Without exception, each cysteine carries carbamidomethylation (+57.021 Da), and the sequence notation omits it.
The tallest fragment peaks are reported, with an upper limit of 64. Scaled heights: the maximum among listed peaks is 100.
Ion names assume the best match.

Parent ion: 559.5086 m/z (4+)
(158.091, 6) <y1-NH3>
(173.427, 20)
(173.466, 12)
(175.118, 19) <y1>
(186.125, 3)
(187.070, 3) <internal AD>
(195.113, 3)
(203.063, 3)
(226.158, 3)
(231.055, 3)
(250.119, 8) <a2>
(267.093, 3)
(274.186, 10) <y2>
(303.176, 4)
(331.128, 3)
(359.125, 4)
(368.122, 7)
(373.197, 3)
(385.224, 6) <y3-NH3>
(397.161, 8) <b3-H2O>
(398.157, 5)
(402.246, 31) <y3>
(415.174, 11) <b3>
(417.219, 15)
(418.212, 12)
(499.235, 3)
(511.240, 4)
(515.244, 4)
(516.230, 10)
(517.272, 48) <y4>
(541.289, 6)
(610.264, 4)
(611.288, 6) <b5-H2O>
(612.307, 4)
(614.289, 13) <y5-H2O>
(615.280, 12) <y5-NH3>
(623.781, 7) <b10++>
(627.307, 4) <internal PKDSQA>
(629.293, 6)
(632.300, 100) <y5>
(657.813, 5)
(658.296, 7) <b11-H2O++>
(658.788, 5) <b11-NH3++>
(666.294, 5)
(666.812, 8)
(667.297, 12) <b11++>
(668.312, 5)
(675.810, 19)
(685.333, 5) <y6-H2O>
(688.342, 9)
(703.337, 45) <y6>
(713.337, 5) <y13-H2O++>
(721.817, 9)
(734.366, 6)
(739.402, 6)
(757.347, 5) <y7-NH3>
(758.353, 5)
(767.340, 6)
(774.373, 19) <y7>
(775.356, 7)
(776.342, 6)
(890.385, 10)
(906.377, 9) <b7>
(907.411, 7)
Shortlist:
- NYHTLM[+31.9898]NPKDSQAADDQVR | 85%
PTMs: dioxidation on M6 | Formula: C91H143N29O35S | Precursor mass error: +1.4 ppm | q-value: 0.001 | Organism: Fusobacterium nucleatum | Residues whose order the peaks leave open: N1-H3, T4-N7, P8-D10

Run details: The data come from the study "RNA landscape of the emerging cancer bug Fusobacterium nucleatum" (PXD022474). The sample material stems from Fusobacterium nucleatum subsp. nucleatum ATCC 23726. Experimental condition: strain: ATCC 23726. The digest was prepared with trypsin. The mass spectrometer used was Orbitrap Fusion, with HCD as the fragmentation method.